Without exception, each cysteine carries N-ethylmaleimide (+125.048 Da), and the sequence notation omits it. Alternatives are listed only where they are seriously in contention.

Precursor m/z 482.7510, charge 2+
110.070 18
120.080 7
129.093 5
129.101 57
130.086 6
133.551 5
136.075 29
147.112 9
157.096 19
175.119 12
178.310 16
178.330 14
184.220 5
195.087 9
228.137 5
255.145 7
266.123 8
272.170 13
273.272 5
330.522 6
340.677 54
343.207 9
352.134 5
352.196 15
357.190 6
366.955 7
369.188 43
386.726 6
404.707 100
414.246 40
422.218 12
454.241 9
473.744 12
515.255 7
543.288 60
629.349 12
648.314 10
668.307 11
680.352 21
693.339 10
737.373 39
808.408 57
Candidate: GVAGHEAAPR
Chance of being right: 0.99
Lower-ranked matches: n/a
PTMs: none
Chemical formula: C40H65N15O13
Mass error: -1.2 ppm
Intensity explained: 77%
Backbone bonds with an ion: 9 of 9
Precursor neutral mass: 963.487 Da
Order not shown by the fragments: none
Annotation:
110.070 18 immonium H
120.080 7 ?
129.093 5 ?
129.101 57 a2
130.086 6 ?
133.551 5 ?
136.075 29 ?
147.112 9 ?
157.096 19 b2
175.119 12 y1
178.310 16 ?
178.330 14 ?
184.220 5 ?
195.087 9 int. GH
228.137 5 b3
255.145 7 y2-NH3
266.123 8 int. AGH
272.170 13 y2
273.272 5 ?
330.522 6 ?
340.677 54 y6^2
343.207 9 y3
352.134 5 ?
352.196 15 ?
357.190 6 ?
366.955 7 ?
369.188 43 y7^2
386.726 6 ?
404.707 100 y8^2
414.246 40 y4
422.218 12 b5
454.241 9 y9^2
473.744 12 precursor-H2O^2
515.255 7 ?
543.288 60 y5
629.349 12 ?
648.314 10 ?
668.307 11 ?
680.352 21 y6
693.339 10 b8
737.373 39 y7
808.408 57 y8

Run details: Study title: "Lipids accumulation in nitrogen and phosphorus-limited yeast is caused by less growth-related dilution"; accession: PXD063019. Species listed for the study: Yarrowia lipolytica and Rhodotorula toruloides. Sample conditions: strain: IFO0880; material: cells; method: label-free data-dependent acquisition, Orbitrap Fusion Lumos. Digestion enzyme: trypsin. Fragmentation | HCD.